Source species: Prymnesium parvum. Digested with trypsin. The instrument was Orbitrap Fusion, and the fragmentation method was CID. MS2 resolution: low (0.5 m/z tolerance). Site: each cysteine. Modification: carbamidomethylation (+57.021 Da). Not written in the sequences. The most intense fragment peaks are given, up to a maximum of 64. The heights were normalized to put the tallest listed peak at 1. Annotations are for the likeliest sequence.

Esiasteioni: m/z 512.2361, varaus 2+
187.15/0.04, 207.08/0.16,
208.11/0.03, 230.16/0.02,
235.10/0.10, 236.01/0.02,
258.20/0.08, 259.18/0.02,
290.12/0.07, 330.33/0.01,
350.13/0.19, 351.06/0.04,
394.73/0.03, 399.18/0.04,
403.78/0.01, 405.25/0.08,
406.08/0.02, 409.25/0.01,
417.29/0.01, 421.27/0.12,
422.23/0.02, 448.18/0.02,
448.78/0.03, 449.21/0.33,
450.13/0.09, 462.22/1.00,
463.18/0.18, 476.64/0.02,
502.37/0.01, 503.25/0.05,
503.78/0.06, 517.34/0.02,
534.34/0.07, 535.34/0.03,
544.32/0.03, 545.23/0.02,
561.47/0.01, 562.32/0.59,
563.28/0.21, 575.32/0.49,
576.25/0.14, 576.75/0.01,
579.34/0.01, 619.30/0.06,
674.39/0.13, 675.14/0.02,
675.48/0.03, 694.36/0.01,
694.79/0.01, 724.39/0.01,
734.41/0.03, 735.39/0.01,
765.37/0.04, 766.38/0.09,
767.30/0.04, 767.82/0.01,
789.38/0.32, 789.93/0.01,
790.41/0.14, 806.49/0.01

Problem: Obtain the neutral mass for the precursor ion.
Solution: 1022.458 Da, where the mass equals 2 times (m/z − 1.00728).

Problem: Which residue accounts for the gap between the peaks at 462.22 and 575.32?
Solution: That is a gap of 113.10, so it matches leucine or isoleucine (L/I) (residue mass 113.08).

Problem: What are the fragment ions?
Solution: 290.12 = y2+, 405.25 = y3+, 462.22 = y4+, 575.32 = y5+, 674.39 = y6+, 789.38 = y7+, 235.10 = b2+, 350.13 = b3+, 449.21 = b4+, 562.32 = b5+, 619.30 = b6+, 734.41 = b7+, 544.32 = b5-H2O+, 207.08 = a2+, 421.27 = a4+, 534.34 = a5+, 503.25 = precursor-H2O++, 351.06 = b3+ isotope, 406.08 = y3+ isotope, 450.13 = b4+ isotope, 463.18 = y4+ isotope, 563.28 = b5+ isotope, 576.25 = y5+ isotope, 735.39 = b7+ isotope

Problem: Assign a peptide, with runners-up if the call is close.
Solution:
- AYDVLGDDR (prob. 99%)

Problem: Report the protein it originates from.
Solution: J domain-containing protein (AB1Y20_005805, A0AB34J317), residues 108 to 116.

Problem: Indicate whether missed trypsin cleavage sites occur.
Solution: Missed sites: 0.